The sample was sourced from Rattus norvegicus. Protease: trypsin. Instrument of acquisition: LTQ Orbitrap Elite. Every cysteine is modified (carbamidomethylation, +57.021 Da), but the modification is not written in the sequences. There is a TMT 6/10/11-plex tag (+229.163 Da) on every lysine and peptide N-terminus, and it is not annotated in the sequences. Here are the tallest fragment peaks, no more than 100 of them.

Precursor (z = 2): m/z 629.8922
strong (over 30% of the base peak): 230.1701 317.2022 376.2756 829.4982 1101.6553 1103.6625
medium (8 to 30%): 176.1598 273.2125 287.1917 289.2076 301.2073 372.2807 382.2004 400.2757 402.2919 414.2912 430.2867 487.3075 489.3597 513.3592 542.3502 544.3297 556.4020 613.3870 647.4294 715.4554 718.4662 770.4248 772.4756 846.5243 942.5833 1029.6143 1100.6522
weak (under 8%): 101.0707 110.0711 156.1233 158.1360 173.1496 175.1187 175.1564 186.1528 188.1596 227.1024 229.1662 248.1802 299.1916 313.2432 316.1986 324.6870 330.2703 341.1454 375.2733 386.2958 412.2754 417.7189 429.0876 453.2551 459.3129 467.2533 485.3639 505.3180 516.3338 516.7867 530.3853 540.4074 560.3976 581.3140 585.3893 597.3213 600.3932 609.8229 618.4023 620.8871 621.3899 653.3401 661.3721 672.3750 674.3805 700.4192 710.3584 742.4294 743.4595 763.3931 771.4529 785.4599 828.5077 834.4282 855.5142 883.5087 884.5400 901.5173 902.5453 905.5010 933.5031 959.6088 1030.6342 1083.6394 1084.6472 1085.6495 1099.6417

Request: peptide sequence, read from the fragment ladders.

The precursor appears at m/z 629.8922 with charge 2+; its neutral mass is 1257.770 Da.

For the y series, read from the C-terminus and start from water plus a proton (19.018):
y1 376.2756: +357.2578 = K(+229.16)
y2 489.3597: +113.0841 = L/I
y3 618.4023: +129.0426 = E
y4 715.4554: +97.0531 = P
y5 772.4756: +57.0202 = G
y6 829.4982: +57.0226 = G
y7 942.5833: +113.0851 = L/I
Spacing between the final y ion and MH+: 316.19 = S with the terminal +229.16

Reading from the N-terminal end, the b series starts at a proton (1.007):
b1 317.2022: +316.1949 = S with the terminal +229.16
b2 430.2867: +113.0845 = L/I
b3 487.3075: +57.0208 = G
b4 544.3297: +57.0222 = G
b6 770.4248: +226.0951 = possibly E + P
b7 883.5087: +113.0839 = L/I
Step from the last b ion to MH+ less water: 357.26 = K(+229.16)

SIGGPELK matches; calculated mass 1257.770 Da. The ladders do not distinguish L from I.

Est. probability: 0.99
Peak identities: 376.2756 [y1] | 489.3597 [y2] | 618.4023 [y3] | 715.4554 [y4] | 772.4756 [y5] | 829.4982 [y6] | 942.5833 [y7] | 317.2022 [b1] | 430.2867 [b2] | 487.3075 [b3] | 544.3297 [b4] | 770.4248 [b6] | 883.5087 [b7] | 600.3932 [y3-H2O] | 412.2754 [b2-H2O] | 289.2076 [a1] | 402.2919 [a2] | 459.3129 [a3] | 516.3338 [a4] | 742.4294 [a6] | 855.5142 [a7] | 620.8871 [precursor-H2O²⁺] | 341.1454 [int GGPE] | 230.1701 [tag ion] | 621.3899 [precursor-H2O²⁺ 13C]